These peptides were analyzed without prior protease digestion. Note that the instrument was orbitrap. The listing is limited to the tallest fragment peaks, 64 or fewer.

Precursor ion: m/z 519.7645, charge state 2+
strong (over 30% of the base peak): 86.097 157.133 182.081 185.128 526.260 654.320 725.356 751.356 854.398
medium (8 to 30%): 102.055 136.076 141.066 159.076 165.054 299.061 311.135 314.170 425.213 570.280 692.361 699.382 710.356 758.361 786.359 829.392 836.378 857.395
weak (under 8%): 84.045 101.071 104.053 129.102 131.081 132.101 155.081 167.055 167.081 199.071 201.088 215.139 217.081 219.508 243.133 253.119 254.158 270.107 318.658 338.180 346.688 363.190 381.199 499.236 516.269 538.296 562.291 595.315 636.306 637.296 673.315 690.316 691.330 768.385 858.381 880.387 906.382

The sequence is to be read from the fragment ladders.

A neutral mass of 1037.514 Da follows from the precursor at m/z 519.7645 with charge 2+.

Stepping through the y ions from the C-terminus, beginning from water plus a proton (19.018):
y1 182.081: +163.063 = Y
y2 338.180: +156.099 = R
y3 425.213: +87.033 = S
y4 526.260: +101.047 = T
y5 654.320: +128.060 = Q
y6 725.356: +71.036 = A
y7 854.398: +129.042 = E
Gap between the last y ion and the whole peptide (MH+): 184.12 = a gap that could be A + L/I

From a start of one proton (1.007), the b ions read from the N-terminal end:
b2 185.128: +184.121 = a gap that could be A + L/I
b3 314.170: +129.042 = E

What the steps support is [184.121 Da]EAQTSRY; they leave the rest open.

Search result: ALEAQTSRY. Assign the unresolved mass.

AL accounts for the 184.121 gap (calc. 184.121).
The whole peptide comes to 1037.514 Da, against 1037.514 measured.

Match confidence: confident
Identified fragments: 84.045 Imm-E-H2O, 86.097 Imm-L/I, 101.071 Imm-Q, 102.055 Imm-E, 136.076 Imm-Y, 157.133 a2, 182.081 y1, 185.128 b2, 201.088 EA internal, 215.139 LE-CO internal, 243.133 LE internal, 314.170 b3, 318.658 y5-H2O²⁺, 338.180 y2, 425.213 y3, 526.260 y4, 636.306 y5-H2O, 637.296 y5-NH3, 654.320 y5, 725.356 y6, 854.398 y7